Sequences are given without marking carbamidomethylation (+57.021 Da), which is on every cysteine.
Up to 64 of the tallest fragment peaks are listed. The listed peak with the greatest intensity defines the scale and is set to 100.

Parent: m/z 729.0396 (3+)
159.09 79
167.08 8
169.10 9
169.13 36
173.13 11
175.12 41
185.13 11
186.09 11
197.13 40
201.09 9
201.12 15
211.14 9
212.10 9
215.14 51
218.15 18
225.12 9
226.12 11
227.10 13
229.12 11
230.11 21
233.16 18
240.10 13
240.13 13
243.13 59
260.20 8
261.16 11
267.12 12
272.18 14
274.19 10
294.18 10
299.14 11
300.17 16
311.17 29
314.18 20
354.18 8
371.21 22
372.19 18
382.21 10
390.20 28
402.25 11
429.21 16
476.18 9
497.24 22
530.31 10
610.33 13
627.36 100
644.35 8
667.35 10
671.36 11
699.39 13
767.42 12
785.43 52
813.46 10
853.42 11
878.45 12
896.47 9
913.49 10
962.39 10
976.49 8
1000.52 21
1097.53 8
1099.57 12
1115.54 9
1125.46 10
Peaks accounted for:
| m/z | ion |
|---|---|
| 627.36 | y5 |
| 159.09 | Imm-W |
| 243.13 | b2 |
| 785.43 | y7 |
| 215.14 | a2 |
| 175.12 | y1 |
| 197.13 | int PV |
| 169.13 | int PV-CO |
| 311.17 | int PVN |
| 390.20 | b3 |
| 497.24 | int PVNAD |
| 1000.52 | y9 |
| 372.19 | b3-H2O |
| 233.16 | int LF-CO |
| 300.17 | int LW |
| 272.18 | int LW-CO |
| 610.33 | y5-NH3 |
| 767.42 | y7-H2O |
| 186.09 | int NA |
| 402.25 | y3 |
| 671.36 | b5-H2O |
| 226.12 | int PQ |
| 261.16 | int LF |
| 530.31 | y4 |
| 274.19 | y2 |
| 913.49 | y8 |
| 382.21 | int PVNA |
| 896.47 | y8-NH3 |
| 1115.54 | y10 |
| 225.12 | b2-H2O |
| 354.18 | int PQQ |
| 1097.53 | y10-H2O |
Candidates, best first:
* ELFLWPVNADSQGTPQQVR	0.99
Mods: none
Elemental formula: C98H149N27O30
Matched intensity: 67%
Bond coverage: 11 of 18
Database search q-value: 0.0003
Order not fixed by the main ion series: E1-L2, L4-A9, G13-T14

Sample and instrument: Digestion of the proteins employed trypsin. Note that the data were acquired on Q Exactive with HCD fragmentation.